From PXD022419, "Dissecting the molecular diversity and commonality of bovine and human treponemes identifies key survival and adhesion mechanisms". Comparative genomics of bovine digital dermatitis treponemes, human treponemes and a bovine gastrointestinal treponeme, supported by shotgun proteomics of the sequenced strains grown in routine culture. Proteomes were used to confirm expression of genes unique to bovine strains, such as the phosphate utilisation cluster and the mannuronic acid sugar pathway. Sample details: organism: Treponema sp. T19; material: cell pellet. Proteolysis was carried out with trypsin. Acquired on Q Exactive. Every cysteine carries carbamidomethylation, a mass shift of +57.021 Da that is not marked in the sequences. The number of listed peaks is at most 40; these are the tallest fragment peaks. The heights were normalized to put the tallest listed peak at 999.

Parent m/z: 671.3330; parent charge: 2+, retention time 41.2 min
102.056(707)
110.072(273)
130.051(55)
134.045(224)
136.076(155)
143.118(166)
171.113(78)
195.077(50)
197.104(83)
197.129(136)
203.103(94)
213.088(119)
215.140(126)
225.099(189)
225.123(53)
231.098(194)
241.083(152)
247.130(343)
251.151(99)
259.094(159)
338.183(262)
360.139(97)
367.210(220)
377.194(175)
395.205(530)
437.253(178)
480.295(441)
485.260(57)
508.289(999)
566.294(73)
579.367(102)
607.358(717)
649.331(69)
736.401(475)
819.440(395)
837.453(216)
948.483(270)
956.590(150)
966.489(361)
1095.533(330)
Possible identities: {"AVSHLVETEELD": "confident, 99%"}
Modified residues: none | Precursor error: +4.1 ppm | Explained intensity: 90% | Bonds covered: 9 of 11 | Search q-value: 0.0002 | Observed mass: 1340.651 Da | Order not shown by the fragments: A1-V2, S3-H4
Assignments:
102.056(707) imm E
110.072(273) imm H
130.051(55) ?
134.045(224) y1
136.076(155) ?
143.118(166) a2
171.113(78) b2
195.077(50) ?
197.104(83) SH-28 internal
197.129(136) ?
203.103(94) ET-28 internal
213.088(119) ET-18 internal
215.140(126) ?
225.099(189) SH internal
225.123(53) ?
231.098(194) ET internal
241.083(152) EE-18 internal
247.130(343) y2
251.151(99) HL internal
259.094(159) EE internal
338.183(262) SHL internal
360.139(97) ETE internal
367.210(220) a4
377.194(175) b4-18
395.205(530) b4
437.253(178) VSHL internal
480.295(441) a5
485.260(57) ?
508.289(999) b5
566.294(73) ?
579.367(102) a6
607.358(717) b6
649.331(69) ?
736.401(475) b7
819.440(395) b8-18
837.453(216) b8
948.483(270) b9-18
956.590(150) ?
966.489(361) b9
1095.533(330) b10